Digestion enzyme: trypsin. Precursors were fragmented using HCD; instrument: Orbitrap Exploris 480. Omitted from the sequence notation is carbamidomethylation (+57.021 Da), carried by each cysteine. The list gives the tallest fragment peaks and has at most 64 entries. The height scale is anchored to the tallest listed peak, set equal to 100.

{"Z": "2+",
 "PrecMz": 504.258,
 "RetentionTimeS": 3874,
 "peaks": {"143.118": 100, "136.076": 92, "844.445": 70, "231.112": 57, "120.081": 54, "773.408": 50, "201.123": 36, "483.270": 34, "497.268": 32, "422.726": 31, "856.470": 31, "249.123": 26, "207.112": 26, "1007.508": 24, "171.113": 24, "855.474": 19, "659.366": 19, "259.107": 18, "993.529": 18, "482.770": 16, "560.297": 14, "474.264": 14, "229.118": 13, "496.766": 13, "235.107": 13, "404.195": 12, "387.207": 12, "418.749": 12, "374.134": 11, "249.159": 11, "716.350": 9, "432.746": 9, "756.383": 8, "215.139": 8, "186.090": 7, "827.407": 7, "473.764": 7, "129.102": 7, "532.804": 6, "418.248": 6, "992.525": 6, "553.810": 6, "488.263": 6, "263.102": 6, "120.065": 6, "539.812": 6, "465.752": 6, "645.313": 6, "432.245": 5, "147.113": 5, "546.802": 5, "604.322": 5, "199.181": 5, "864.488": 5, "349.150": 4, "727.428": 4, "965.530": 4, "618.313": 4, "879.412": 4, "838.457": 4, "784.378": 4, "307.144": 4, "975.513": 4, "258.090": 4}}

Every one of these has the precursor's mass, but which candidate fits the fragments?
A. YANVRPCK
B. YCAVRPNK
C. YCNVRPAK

A

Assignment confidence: near certain
Annotated peaks:
147.113	y1
307.144	y2
404.195	y3
560.297	y4
659.366	y5
773.408	y6
387.207	y6^2
844.445	y7
422.726	y7^2
235.107	b2
349.150	b3
604.322	b5
129.102	y1-H2O
756.383	y6-NH3
207.112	a2
1007.508	precursor
136.076	imm Y